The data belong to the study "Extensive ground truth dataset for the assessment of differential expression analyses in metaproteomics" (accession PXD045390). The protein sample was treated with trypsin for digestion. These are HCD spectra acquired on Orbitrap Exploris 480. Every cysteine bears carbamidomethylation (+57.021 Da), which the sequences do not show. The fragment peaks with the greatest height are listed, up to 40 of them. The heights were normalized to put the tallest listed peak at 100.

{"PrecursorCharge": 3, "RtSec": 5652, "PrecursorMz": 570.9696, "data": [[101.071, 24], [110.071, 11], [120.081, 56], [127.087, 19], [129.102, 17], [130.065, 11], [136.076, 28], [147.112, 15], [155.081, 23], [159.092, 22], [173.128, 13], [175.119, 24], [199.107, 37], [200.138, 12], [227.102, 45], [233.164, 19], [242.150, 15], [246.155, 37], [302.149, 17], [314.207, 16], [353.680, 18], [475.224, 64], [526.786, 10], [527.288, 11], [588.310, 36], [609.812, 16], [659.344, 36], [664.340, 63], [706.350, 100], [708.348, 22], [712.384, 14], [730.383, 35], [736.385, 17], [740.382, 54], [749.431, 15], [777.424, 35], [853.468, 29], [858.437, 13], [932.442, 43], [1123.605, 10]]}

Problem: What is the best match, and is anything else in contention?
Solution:
1) NRWPSVLQAALGGDAR | confident

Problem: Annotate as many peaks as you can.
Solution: 475.22 (y5) | 740.38 (b6) | 246.16 (y2) | 588.31 (y6) | 659.34 (y7) | 730.38 (y8) | 853.47 (b7) | 175.12 (y1) | 101.07 (imm(Q)) | 159.09 (imm(W)) | 242.15 (int. ALG) | 712.38 (a6) | 858.44 (y9) | 527.29 (y11-NH3++) | 1123.61 (b10) | 526.79 (b9++)
Likely co-fragmented peptide: HQLDLGIPEPSAFER (3+, m/z 570.29): 664.34 (b6) | 706.35 (y6) | 777.42 (b7) | 932.44 (y8)